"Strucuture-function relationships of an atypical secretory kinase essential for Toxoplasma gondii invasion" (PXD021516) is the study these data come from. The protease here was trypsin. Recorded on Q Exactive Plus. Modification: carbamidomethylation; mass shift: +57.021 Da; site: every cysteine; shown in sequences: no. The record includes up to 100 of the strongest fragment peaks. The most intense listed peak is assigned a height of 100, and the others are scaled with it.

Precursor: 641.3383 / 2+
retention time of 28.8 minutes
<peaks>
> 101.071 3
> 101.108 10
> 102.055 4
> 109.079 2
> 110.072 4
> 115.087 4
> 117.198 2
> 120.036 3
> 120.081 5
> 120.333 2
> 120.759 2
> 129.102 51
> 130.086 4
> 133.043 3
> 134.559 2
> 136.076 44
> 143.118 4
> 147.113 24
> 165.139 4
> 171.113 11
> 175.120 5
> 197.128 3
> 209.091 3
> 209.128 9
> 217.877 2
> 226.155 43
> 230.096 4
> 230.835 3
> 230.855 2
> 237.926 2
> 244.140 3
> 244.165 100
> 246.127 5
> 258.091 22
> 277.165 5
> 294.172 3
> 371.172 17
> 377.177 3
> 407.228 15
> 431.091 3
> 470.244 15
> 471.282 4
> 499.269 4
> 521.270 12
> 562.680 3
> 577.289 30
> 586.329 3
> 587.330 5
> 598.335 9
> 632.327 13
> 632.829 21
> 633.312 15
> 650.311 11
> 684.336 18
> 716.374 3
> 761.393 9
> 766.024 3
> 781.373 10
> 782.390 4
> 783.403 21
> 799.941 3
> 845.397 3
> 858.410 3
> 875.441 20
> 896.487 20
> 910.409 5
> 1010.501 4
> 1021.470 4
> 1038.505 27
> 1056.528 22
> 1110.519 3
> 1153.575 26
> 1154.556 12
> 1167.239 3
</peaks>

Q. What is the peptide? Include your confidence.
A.
1. KPCIVYNYPK - secure

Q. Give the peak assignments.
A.
101.11 a1
129.10 y1-H2O
130.09 y1-NH3
133.04 imm C(cam)
136.08 imm Y
147.11 y1
209.13 b2-NH3
226.16 b2
230.10 int(PC-CO)
244.17 y2
258.09 int(PC)
371.17 int(PCI)
407.23 y3
470.24 int(PCIV)
499.27 b4
521.27 y4
577.29 y9 2+
598.34 b5
632.33 precursor-H2O 2+
632.83 precursor-NH3 2+
684.34 y5
761.39 b6
783.40 y6
858.41 b7-NH3
875.44 b7
896.49 y7
1021.47 b8-NH3
1038.51 b8
1056.53 y8
1153.58 y9

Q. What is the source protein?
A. asparagine--tRNA ligase (TGGT1_270510, S7WKJ0), residues 562 to 571.

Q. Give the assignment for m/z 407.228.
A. That peak, m/z 407.228, is y3: the last 3 residues (YPK), charge 1+.

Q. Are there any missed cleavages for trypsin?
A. No.